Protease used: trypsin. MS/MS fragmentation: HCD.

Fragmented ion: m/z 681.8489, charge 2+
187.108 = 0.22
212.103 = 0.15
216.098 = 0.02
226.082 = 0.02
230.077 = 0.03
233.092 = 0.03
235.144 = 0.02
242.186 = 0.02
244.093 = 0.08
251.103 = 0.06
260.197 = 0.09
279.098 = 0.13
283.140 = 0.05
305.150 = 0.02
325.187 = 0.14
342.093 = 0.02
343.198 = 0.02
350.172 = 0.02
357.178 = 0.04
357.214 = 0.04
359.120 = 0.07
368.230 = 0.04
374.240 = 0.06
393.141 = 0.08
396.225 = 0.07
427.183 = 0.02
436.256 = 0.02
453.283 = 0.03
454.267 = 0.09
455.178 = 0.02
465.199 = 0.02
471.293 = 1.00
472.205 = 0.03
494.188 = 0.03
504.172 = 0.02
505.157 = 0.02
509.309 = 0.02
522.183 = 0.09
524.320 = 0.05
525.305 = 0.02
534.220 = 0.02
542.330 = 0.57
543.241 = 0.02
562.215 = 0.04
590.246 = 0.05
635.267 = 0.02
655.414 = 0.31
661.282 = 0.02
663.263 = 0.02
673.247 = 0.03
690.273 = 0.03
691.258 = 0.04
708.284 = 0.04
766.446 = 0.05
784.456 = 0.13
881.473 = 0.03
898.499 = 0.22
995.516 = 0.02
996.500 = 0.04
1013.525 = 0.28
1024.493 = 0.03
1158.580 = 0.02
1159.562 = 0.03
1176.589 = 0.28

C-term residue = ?
K, lysine.

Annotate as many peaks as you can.
187.108: b2
212.103: int PN
216.098: int NE-CO
226.082: int NE-H2O
230.077: int DN
242.186: y2-H2O
244.093: int NE
251.103: int YD-CO
260.197: y2
279.098: int YD
283.140: int APN
325.187: int PNL
350.172: b3
357.178: int NEI
357.214: y3-NH3
359.120: int DNE
374.240: y3
393.141: int YDN
396.225: int IAPN
453.283: y4-H2O
454.267: y4-NH3
465.199: b4
471.293: y4
472.205: int DNEI
522.183: int YDNE
525.305: y5-NH3
542.330: y5
562.215: b5-NH3
655.414: y6
690.273: b6-H2O
691.258: b6-NH3
708.284: b6
766.446: y7-H2O
784.456: y7
881.473: y8-NH3
898.499: y8
995.516: y9-H2O
996.500: y9-NH3
1013.525: y9
1158.580: y10-H2O
1159.562: y10-NH3
1176.589: y10

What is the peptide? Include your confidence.
SVYDNEIAPNLK
P(correct): 99%
Alternatives: none found